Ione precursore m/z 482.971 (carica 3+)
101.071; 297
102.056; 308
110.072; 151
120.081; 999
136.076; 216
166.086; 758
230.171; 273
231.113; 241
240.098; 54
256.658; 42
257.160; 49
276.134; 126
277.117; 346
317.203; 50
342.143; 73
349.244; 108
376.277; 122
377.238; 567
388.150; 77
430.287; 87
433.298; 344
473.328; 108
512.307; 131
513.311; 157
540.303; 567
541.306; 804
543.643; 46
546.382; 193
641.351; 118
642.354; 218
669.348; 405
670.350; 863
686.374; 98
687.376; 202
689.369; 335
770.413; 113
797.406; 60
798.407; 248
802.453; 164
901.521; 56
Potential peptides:
- [TMT6plex]-SGLSDIVLGK[TMT6plex] [probable, 90%]
Monoisotopic mass: 1445.8859 Da
Bond coverage: 6 of 9
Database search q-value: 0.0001
Source protein: Epidermal growth factor receptor substrate 15-like 1 (Eps15l1, A0A8I6A726)
Protein positions: 46-55
Taxon: Rattus norvegicus
Observed mass: 1445.891 Da
Stretches of unproven order: G2-D5
What each peak is: tag ion at 230.171; b1+ at 317.203; y1+ at 376.277; y2+ at 433.298; y3+ at 546.382; b5+ at 689.369; b6+ at 802.453; b7+ at 901.521

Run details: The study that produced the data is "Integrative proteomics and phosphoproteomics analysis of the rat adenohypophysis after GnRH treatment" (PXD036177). The sample was sourced from Rattus norvegicus. Sample conditions: material: adenohypophysis; multiplexed conditions: negative control and GnRH (gonadorelin) treated. Digestion enzyme: trypsin. These are HCD spectra acquired on Q Exactive HF.